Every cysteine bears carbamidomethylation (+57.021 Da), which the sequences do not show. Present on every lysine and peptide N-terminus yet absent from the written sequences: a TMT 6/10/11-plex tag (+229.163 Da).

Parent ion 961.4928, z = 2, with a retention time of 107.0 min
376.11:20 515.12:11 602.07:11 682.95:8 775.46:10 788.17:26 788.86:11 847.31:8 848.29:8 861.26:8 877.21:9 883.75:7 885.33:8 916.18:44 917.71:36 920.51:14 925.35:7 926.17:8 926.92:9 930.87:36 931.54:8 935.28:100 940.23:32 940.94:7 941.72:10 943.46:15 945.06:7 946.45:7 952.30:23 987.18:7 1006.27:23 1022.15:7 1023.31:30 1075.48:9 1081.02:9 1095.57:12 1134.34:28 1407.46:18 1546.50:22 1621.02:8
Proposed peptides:
* TYCFDAFPSIDK (probable, 90%)
PTMs: only the fixed ones; Chemical formula: C83[13C]8H134N16[15N]2O25S; Monoisotopic mass: 1920.9697 Da; Share of listed intensity explained: 43%; From protein: Alpha/beta hydrolase domain-containing protein 17C (Abhd17c, Q8VCV1); Residues: 240-251; Residues whose order the peaks leave open: T1-D5, P8-D11
Matched peaks: [(376.11, "y1"), (788.17, "y5"), (935.28, "y6"), (1006.27, "y7"), (916.18, "b5"), (987.18, "b6"), (1134.34, "b7"), (1546.50, "b11"), (952.30, "p-H2O(2+)")]

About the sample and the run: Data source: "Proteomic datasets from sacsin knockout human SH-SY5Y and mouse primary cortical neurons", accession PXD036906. The sample was obtained from Mus musculus. Protease: trypsin. The technique used to fragment the peptides was CID. The fragment scans are low resolution (about ±0.5 m/z).